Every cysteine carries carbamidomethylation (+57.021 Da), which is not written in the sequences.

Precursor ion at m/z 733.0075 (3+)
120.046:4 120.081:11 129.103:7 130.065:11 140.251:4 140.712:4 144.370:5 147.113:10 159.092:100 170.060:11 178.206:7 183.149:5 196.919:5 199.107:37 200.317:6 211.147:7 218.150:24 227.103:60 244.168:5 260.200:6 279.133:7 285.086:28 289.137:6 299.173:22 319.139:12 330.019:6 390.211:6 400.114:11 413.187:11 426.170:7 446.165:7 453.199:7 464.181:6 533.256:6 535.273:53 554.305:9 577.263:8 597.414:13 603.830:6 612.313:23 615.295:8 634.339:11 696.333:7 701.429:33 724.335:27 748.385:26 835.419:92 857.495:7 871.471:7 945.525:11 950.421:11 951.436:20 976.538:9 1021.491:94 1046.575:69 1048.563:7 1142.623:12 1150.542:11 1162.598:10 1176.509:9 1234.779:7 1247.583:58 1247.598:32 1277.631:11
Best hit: LGQYDFPEPEWSNVSTEAK (confidence 0.99)
Modified residues: none; Chemical formula: C99H141N23O34; Matched intensity: 60%; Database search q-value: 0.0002; Measured neutral mass: 2196.001 Da; Order not fixed by the main ion series: L1-Q3, Y4-D5, P7-E8, S15-E17
Fragment matches: 120.081 immonium F; 129.103 y1-H2O+; 147.113 y1+; 159.092 immonium W; 199.107 internal-PE-CO; 218.150 y2+; 227.103 internal-PE; 299.173 b3+; 453.199 internal-PEPE; 464.181 internal-GQYD; 535.273 y5+; 577.263 b5+; 615.295 y11-H2O++; 634.339 y6+; 696.333 a6+; 724.335 b6+; 748.385 y7+; 835.419 y8+; 950.421 b8+; 1021.491 y9+; 1150.542 y10+; 1176.509 b10+; 1247.583 y11+

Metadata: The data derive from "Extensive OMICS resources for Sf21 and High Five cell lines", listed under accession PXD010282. Species in the dataset: Spodoptera frugiperda and Trichoplusia ni. Conditions of this sample: strain: High Five; material: cells; extract: tryptic peptides, high pH reversed-phase prefractionated; method: MaxQuant Andromeda peak list, HCD FTMS. The enzyme used for digestion was trypsin. The peak lists were processed by MaxQuant, which moves fragments of known charge to their 1+ m/z.